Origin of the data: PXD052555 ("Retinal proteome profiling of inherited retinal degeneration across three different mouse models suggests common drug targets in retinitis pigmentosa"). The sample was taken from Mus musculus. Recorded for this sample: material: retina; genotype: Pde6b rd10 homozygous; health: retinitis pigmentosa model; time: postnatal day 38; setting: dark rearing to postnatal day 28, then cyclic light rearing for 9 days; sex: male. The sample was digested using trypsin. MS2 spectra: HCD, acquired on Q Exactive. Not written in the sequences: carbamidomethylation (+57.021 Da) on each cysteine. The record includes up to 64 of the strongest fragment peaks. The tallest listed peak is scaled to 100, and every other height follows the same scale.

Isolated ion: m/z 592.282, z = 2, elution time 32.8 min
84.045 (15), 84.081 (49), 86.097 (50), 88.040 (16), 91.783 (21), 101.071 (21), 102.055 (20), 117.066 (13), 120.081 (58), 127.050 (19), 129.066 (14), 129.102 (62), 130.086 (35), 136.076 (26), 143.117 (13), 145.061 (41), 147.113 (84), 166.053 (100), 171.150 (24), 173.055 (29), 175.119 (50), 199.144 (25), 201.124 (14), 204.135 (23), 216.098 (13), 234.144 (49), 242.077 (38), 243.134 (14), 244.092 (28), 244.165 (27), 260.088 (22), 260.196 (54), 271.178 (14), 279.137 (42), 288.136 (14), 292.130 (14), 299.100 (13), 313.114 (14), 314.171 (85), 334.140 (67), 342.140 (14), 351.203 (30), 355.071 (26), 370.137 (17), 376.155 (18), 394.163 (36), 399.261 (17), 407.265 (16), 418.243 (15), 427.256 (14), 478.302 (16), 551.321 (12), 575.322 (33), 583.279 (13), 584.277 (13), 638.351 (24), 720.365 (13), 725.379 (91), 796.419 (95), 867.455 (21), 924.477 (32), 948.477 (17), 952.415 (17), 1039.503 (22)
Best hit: GSDGAASSYQLK
Estimated confidence: firm, 99%
Modified residues: none
Formula: C49H78N14O20
Theoretical neutral mass: 1182.5517 Da
Explained intensity: 47%
Bond coverage: 9 of 11
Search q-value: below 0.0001
Organism: Mus musculus
Order taken from the database: G1-S2, Y9-Q10
Peak assignments: immonium Q-NH3 84.045, immonium K-NH3 84.081, immonium L/I 86.097, immonium D 88.040, immonium Q 101.071, a2 117.066, b2-H2O 127.050, y1-H2O 129.102, y1-NH3 130.086, immonium Y 136.076, b2 145.061, y1 147.113, b3-H2O 242.077, internal-DGA 244.092, b3 260.088, y2 260.196, b4-H2O 299.100, b5-H2O 370.137, y4 551.321, p-H2O++ 583.279, y5 638.351, y6 725.379, y7 796.419, y8 867.455, y9 924.477, y10 1039.503